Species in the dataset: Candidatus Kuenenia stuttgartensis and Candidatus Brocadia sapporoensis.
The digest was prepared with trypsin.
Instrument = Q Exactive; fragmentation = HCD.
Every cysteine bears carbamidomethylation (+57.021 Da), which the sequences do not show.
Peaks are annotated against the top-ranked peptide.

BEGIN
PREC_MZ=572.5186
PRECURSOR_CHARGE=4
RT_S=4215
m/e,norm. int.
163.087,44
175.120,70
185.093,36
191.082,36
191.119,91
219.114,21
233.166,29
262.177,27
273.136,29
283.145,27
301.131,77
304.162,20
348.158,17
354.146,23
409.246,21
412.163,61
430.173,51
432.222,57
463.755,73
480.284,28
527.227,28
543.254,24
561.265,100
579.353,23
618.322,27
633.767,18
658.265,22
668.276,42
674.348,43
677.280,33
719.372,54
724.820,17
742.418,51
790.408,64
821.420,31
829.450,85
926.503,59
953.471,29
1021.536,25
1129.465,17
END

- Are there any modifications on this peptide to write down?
  No reportable modification.

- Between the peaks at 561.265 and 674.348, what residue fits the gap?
  The step is 113.083; leucine or isoleucine (L/I) has residue mass 113.084 and matches it.

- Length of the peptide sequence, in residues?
  Number of residues: 18.

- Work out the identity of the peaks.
  561.265 [y4], 301.131 [b2], 175.120 [y1], 412.163 [b3-H2O], 432.222 [y3], 430.173 [b3], 674.348 [y5], 668.276 [b11-H2O++], 677.280 [b11++], 821.420 [y6], 273.136 [a2], 527.227 [b4], 1021.536 [y8], 543.254 [y4-H2O], 658.265 [b5], 304.162 [y2], 633.767 [b10++], 724.820 [b12-H2O++], 1129.465 [b9]

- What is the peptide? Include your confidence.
  HYEPMENLDHSIFIEQER
Confidence: 0.99
Competing matches: n/a

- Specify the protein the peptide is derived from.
  Putative hydroxylamine oxidoreductase hao (hao_2, A0A2C9CG41, Kuenenia stuttgartiensis), residues 87 to 104.

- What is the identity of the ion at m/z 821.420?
  The annotation at m/z 821.420 is y6, which stands for the last 6 residues (FIEQER), charge 1+.

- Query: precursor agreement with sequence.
  Against the calculated m/z of 572.5167, the error is +3.4 ppm.